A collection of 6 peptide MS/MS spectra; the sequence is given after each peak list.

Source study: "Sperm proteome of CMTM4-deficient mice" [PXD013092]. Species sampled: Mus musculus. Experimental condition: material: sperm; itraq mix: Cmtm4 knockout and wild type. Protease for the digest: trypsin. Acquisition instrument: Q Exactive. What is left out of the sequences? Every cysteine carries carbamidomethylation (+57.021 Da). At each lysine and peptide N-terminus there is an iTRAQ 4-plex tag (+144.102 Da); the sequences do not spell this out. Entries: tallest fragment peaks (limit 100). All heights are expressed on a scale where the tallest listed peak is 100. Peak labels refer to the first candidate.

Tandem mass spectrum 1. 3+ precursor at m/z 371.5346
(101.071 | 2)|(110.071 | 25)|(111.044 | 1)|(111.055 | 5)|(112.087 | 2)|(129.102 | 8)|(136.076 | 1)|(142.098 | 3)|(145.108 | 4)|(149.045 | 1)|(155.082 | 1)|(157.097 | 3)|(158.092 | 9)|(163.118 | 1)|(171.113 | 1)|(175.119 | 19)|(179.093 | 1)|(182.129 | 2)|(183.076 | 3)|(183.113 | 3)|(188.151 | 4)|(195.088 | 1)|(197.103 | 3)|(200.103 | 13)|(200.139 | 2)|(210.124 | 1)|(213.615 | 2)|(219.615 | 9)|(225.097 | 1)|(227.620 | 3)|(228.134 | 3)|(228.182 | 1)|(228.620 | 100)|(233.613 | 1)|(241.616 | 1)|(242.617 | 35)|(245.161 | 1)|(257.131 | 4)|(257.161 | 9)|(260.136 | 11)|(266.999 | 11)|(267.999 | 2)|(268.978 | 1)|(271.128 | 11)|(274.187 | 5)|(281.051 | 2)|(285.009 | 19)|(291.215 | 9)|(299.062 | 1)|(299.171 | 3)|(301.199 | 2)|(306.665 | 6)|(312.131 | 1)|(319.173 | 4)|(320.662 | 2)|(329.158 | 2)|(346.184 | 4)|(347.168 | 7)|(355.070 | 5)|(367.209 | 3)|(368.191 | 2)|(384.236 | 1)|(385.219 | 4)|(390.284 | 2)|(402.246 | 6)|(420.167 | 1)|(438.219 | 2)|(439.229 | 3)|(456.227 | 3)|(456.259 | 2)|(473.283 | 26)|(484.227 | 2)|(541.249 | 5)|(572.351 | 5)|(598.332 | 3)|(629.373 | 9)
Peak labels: 175.119 y_1+; 274.187 y_2+; 402.246 y_3+; 473.283 y_4+; 572.351 y_5+; 629.373 y_6+; 260.136 b_1+; 347.168 b_2+; 484.227 b_3+; 242.617 b_3++; 541.249 b_4+; 271.128 b_4++; 320.662 b_5++; 158.092 y_1-NH3+; 257.161 y_2-NH3+; 384.236 y_3-H2O+; 385.219 y_3-NH3+; 456.259 y_4-NH3+; 329.158 b_2-H2O+; 233.613 b_3-H2O++; 319.173 a_2+; 456.227 a_3+; 129.102 internal GV-CO; 157.097 internal GV; 171.113 internal VA; 195.088 internal HG; 197.103 internal SH-CO; 200.103 internal AQ; 200.139 internal QV-CO; 225.097 internal SH; 228.134 internal QV; 299.171 internal VAQ; 101.071 Imm-Q; 110.071 Imm-H; 112.087 Imm-R-NH3; 145.108 tag ion
Proposed peptide: DSHGVAQVR
Assignment confidence: 0.99

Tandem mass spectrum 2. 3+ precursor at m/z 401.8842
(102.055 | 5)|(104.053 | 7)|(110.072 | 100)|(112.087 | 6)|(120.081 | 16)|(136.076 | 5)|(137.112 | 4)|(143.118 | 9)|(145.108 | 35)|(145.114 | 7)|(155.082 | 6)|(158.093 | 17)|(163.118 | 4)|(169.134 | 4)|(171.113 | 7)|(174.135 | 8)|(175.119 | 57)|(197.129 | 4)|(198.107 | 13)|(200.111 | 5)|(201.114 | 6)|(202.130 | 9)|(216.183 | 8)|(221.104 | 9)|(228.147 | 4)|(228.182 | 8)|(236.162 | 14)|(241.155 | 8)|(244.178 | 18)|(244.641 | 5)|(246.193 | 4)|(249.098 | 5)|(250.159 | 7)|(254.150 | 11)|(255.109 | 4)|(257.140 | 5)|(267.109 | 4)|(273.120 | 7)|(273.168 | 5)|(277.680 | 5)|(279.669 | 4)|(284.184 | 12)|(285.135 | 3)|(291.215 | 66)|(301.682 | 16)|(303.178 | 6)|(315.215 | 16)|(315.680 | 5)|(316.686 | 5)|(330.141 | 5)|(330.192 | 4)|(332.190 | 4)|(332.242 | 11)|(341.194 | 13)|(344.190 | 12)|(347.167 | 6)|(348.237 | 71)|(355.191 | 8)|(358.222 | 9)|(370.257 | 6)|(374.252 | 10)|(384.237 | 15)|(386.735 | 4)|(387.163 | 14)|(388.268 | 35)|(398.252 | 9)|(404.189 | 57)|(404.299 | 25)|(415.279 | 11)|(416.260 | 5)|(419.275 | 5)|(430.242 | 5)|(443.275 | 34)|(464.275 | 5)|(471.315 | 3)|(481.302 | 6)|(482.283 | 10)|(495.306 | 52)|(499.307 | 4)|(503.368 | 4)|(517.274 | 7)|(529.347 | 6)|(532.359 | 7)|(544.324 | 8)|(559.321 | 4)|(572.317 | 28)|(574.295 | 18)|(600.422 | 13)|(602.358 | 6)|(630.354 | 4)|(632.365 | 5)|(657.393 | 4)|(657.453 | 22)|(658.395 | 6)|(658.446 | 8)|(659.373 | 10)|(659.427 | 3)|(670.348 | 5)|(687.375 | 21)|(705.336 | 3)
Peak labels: 175.119 y_1+; 347.167 y_3+; 404.189 y_4+; 517.274 y_5+; 574.295 y_6+; 705.336 y_7+; 499.307 b_3+; 250.159 b_3++; 630.354 b_4+; 315.680 b_4++; 687.375 b_5+; 344.190 b_5++; 158.093 y_1-NH3+; 273.120 y_2-NH3+; 330.141 y_3-NH3+; 387.163 y_4-NH3+; 481.302 b_3-H2O+; 482.283 b_3-NH3+; 241.155 b_3-H2O++; 670.348 b_5-NH3+; 471.315 a_3+; 602.358 a_4+; 104.053 Imm-M; 112.087 Imm-R-NH3; 145.108 tag ion
Proposed peptide: RPTMGIGGDR
Assignment confidence: 0.99

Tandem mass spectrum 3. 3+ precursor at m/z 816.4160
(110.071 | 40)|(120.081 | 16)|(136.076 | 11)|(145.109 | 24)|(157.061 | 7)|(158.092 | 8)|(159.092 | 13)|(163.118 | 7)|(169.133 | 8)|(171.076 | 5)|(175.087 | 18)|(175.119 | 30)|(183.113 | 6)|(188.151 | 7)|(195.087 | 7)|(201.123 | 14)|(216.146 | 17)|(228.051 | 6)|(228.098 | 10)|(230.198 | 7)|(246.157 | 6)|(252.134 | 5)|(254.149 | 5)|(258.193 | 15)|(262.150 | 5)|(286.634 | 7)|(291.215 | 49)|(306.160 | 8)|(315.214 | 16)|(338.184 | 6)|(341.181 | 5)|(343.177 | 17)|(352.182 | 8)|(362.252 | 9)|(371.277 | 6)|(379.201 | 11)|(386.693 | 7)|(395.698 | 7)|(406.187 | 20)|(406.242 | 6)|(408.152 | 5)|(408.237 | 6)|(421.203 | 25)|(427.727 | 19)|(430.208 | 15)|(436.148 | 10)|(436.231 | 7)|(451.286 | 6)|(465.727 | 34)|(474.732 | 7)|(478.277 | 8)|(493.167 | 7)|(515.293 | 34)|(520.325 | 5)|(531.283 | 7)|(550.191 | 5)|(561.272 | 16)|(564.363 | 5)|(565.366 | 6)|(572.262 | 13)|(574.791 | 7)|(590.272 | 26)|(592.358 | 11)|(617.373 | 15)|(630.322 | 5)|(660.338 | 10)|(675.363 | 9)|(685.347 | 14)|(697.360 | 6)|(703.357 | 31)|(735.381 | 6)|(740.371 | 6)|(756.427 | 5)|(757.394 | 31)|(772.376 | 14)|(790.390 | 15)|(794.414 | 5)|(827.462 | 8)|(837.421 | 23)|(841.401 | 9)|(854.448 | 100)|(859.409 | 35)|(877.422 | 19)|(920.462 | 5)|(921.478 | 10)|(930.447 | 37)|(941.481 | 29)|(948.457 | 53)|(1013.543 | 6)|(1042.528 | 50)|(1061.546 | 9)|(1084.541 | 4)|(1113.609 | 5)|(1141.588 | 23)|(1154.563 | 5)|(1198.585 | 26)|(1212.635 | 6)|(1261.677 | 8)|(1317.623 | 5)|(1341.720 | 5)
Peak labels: 175.119 y_1+; 262.150 y_2+; 561.272 y_5+; 660.338 y_6+; 757.394 y_7+; 379.201 y_7++; 854.448 y_8+; 427.727 y_8++; 941.481 y_9+; 1042.528 y_10+; 1141.588 y_11+; 1212.635 y_12+; 246.157 b_1+; 406.187 b_2+; 590.272 b_4+; 703.357 b_5+; 790.390 b_6+; 877.422 b_7+; 948.457 b_8+; 1061.546 b_9+; 158.092 y_1-NH3+; 740.371 y_7-NH3+; 837.421 y_8-NH3+; 572.262 b_4-H2O+; 685.347 b_5-H2O+; 772.376 b_6-H2O+; 859.409 b_7-H2O+; 930.447 b_8-H2O+; 675.363 a_5+; 920.462 a_8+; 183.113 internal SI-H2O; 201.123 internal SI; 254.149 internal PVG; 145.109 tag ion
Proposed peptide: TCPSISSAISSAVTSPPVGNQSR
Assignment confidence: 0.99

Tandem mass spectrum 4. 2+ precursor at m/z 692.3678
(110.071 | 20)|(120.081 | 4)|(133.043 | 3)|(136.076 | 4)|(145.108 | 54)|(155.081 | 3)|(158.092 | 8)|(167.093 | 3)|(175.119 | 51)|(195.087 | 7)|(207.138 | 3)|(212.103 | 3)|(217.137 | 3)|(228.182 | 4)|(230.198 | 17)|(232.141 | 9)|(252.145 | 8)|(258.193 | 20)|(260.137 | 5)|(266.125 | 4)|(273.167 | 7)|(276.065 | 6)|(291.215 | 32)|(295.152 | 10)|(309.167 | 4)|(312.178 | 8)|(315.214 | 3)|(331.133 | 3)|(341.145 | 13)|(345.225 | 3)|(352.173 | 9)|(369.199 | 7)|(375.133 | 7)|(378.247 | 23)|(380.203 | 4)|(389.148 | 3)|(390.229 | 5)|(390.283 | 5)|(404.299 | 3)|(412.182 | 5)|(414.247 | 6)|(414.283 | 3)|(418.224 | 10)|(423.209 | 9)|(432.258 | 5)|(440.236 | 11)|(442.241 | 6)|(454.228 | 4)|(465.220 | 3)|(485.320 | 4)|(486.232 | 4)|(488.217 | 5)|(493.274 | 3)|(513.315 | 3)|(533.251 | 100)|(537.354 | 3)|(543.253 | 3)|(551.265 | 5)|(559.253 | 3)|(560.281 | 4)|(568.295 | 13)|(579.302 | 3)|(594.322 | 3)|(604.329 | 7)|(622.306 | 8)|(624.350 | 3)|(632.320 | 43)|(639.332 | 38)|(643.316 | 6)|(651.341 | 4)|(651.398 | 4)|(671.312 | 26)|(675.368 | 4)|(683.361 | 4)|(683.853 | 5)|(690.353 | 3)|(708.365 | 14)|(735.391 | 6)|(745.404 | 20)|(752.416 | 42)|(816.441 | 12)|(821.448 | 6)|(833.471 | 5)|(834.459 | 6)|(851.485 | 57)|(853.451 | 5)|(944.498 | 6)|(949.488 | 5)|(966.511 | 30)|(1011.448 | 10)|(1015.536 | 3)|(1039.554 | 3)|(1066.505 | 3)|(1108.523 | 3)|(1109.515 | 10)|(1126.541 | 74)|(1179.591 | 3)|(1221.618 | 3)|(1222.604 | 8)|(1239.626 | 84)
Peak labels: 175.119 y_1+; 312.178 y_2+; 369.199 y_3+; 440.236 y_4+; 568.295 y_5+; 639.332 y_6+; 752.416 y_7+; 851.485 y_8+; 966.511 y_9+; 1126.541 y_10+; 258.193 b_1+; 418.224 b_2+; 533.251 b_3+; 632.320 b_4+; 745.404 b_5+; 816.441 b_6+; 944.498 b_7+; 1015.536 b_8+; 158.092 y_1-NH3+; 295.152 y_2-NH3+; 352.173 y_3-NH3+; 423.209 y_4-NH3+; 551.265 y_5-NH3+; 622.306 y_6-NH3+; 735.391 y_7-NH3+; 834.459 y_8-NH3+; 949.488 y_9-NH3+; 1108.523 y_10-H2O+; 1109.515 y_10-NH3+; 230.198 a_1+; 390.229 a_2+; 604.329 a_4+; 683.361 parent-H2O++; 683.853 parent-NH3++; 167.093 internal GH-CO; 195.087 internal GH; 266.125 internal AGH; 276.065 internal CD; 375.133 internal CDV; 488.217 internal CDVL; 110.071 Imm-H; 133.043 Imm-C(cam); 145.108 tag ion
Proposed peptide: LCDVLAQAGHR
Assignment confidence: 0.99

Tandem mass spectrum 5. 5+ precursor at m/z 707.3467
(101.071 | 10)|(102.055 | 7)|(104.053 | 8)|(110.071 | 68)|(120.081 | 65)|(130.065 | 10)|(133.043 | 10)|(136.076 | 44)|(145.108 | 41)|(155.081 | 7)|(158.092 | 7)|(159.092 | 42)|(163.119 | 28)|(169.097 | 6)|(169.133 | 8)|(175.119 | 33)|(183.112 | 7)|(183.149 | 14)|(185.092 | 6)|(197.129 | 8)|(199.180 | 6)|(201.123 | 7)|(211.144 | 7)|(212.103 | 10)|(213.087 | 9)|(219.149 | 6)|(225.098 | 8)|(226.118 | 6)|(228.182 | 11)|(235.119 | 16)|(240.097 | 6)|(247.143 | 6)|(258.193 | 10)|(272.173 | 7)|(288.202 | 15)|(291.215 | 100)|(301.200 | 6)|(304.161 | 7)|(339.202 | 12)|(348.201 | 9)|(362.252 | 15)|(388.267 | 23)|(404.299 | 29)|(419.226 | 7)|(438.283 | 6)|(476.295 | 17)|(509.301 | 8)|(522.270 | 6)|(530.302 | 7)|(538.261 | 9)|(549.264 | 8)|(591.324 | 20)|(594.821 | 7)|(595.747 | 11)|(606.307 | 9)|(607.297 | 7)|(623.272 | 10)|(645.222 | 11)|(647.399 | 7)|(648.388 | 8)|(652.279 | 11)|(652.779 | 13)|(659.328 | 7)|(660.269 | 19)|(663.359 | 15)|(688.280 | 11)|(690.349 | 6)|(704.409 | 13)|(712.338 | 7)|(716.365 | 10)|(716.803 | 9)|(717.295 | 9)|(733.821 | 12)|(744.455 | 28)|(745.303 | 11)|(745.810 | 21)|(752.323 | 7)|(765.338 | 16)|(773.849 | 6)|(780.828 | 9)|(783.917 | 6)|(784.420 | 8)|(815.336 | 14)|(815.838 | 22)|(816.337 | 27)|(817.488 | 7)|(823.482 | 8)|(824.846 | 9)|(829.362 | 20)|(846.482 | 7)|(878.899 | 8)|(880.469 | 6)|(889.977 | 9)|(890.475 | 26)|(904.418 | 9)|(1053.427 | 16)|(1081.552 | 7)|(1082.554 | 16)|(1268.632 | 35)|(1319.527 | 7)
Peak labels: 291.215 y_1+; 404.299 y_2+; 647.399 y_4+; 744.455 y_5+; 716.365 y_11++; 752.323 b_5+; 1053.427 b_7+; 595.747 b_8++; 1319.527 b_9+; 660.269 b_9++; 765.338 b_11++; 829.362 b_12++; 878.899 b_13++; 659.328 y_10-NH3++; 339.202 internal PLQ; 688.280 internal PHSHND; 101.071 Imm-Q; 102.055 Imm-E; 110.071 Imm-H; 120.081 Imm-F; 136.076 Imm-Y; 159.092 Imm-W; 145.108 tag ion
Proposed peptide: YEADEWDHEPLQVFVVPHSHNDPGWLK
Assignment confidence: 0.99

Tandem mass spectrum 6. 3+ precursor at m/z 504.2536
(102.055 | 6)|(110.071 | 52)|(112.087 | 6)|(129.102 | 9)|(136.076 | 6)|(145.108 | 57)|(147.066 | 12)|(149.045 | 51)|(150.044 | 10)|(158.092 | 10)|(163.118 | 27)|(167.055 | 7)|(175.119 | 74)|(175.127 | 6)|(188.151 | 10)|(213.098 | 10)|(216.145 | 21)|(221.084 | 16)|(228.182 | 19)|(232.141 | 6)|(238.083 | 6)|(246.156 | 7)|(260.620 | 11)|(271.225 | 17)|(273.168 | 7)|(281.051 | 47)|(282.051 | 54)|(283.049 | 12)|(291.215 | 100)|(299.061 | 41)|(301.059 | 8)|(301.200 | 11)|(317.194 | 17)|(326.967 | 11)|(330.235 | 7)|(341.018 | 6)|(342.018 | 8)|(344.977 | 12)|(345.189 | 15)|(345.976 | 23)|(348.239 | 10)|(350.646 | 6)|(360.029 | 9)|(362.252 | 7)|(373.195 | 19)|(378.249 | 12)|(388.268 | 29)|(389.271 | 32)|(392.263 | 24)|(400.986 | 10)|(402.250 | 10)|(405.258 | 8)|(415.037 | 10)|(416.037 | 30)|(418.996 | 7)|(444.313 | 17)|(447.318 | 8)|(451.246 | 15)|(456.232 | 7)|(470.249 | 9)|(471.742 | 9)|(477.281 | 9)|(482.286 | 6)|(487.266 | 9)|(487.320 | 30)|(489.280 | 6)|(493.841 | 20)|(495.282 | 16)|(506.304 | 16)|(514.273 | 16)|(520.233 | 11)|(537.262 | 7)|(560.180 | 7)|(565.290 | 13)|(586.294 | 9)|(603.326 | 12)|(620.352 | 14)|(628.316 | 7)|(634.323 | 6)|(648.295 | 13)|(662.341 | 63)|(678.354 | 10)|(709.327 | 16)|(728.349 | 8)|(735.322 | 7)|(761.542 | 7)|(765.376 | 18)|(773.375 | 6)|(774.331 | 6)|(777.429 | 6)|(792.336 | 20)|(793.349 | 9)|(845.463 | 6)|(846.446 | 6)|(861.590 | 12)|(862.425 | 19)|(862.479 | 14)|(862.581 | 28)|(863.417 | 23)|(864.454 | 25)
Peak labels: 291.215 y_1+; 392.263 y_2+; 506.304 y_3+; 620.352 y_4+; 373.195 b_2+; 520.233 b_3+; 648.295 b_4+; 735.322 b_5+; 792.336 b_6+; 489.280 y_3-NH3+; 603.326 y_4-NH3+; 845.463 y_7-H2O+; 846.446 y_7-NH3+; 487.266 y_8-H2O++; 456.232 b_3-CH4SO+; 728.349 b_6-CH4SO+; 774.331 b_6-H2O+; 145.108 tag ion
Proposed peptide: NNM(ox)QSGVNNTK
Assignment confidence: 0.99